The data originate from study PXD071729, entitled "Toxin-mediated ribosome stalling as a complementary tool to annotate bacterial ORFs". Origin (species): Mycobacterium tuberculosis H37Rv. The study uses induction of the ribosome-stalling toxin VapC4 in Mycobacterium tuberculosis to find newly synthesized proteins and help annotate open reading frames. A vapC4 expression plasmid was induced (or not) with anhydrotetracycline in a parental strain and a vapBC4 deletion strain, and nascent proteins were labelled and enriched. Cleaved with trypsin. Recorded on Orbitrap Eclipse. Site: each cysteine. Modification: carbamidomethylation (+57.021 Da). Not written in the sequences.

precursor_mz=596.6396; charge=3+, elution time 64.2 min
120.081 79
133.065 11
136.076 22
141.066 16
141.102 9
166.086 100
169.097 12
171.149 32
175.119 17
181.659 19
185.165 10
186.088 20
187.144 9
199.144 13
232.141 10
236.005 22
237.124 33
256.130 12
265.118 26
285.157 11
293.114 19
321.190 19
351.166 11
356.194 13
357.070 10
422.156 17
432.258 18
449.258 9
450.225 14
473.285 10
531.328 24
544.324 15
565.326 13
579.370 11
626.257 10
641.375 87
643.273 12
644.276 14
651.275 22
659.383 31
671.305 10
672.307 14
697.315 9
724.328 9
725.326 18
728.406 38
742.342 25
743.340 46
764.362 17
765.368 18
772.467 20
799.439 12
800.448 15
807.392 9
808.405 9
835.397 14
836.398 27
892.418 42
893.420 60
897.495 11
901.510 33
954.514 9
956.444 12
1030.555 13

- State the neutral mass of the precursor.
  1786.897 Da [(m/z − 1.00728) × 3].

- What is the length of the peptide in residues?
  17 amino acid residues.

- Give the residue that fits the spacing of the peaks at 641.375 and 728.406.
  Peak-to-peak difference 87.031; matches serine (S), residue mass 87.032.

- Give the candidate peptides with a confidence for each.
  DRYDTIAGPASPAANLR (confidence 0.99)

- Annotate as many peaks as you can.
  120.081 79 ?
133.065 11 ?
136.076 22 immonium Y
141.066 16 ?
141.102 9 ?
166.086 100 ?
169.097 12 ?
171.149 32 ?
175.119 17 y1
181.659 19 ?
185.165 10 ?
186.088 20 ?
187.144 9 ?
199.144 13 ?
232.141 10 ?
236.005 22 ?
237.124 33 ?
256.130 12 internal-PAS
265.118 26 ?
285.157 11 ?
293.114 19 ?
321.190 19 y6^2+
351.166 11 ?
356.194 13 y7-NH3^2+
357.070 10 ?
422.156 17 ?
432.258 18 ?
449.258 9 ?
450.225 14 ?
473.285 10 y4
531.328 24 ?
544.324 15 y5
565.326 13 ?
579.370 11 ?
626.257 10 ?
641.375 87 y6
643.273 12 ?
644.276 14 ?
651.275 22 b5
659.383 31 ?
671.305 10 ?
672.307 14 ?
697.315 9 ?
724.328 9 ?
725.326 18 ?
728.406 38 y7
742.342 25 b15-NH3^2+
743.340 46 ?
764.362 17 b6
765.368 18 ?
772.467 20 ?
799.439 12 y8
800.448 15 ?
807.392 9 b16^2+
808.405 9 ?
835.397 14 b7
836.398 27 ?
892.418 42 b8
893.420 60 ?
897.495 11 ?
901.510 33 ?
954.514 9 ?
956.444 12 ?
1030.555 13 ?
Probably mixed in: YEELQVTVGR [z=2] - 232.141: y2, 293.114: b2, 422.156: b3, 432.258: y4, 531.328: y5, 659.383: y6, 772.467: y7, 901.510: y8, 1030.555: y9